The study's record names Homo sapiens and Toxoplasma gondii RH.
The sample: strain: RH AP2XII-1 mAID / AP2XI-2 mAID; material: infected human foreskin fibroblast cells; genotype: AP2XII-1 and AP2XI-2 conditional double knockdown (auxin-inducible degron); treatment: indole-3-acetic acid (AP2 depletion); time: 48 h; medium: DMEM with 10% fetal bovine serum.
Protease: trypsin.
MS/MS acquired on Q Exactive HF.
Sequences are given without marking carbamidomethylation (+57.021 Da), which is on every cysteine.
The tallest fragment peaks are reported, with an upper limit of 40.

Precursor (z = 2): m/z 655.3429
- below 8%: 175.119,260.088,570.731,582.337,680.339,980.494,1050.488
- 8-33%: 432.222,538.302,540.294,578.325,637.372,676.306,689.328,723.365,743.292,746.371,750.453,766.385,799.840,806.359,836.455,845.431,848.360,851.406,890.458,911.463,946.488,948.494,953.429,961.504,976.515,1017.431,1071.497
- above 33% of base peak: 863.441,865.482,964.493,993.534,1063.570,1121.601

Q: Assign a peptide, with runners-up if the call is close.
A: STGAQDIVSYLR
Confidence: 99%
Other possibilities: none

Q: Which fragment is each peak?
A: y1 (175.119) | y4 (538.302) | y5 (637.372) | y6 (750.453) | y7 (865.482) | y8-17 (976.515) | y8 (993.534) | y10 (1121.601)

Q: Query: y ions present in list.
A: y1, y4, y5, y6, y7, y8 and y10.

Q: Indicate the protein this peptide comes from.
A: Putative hydrolase family or acyltransferase family,related protein (BN1205_109460, B6KVV5, Toxoplasma gondii), residues 139 to 150.

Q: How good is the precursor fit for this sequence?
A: Referenced to the computed m/z of 655.3410, the error is +3.0 ppm.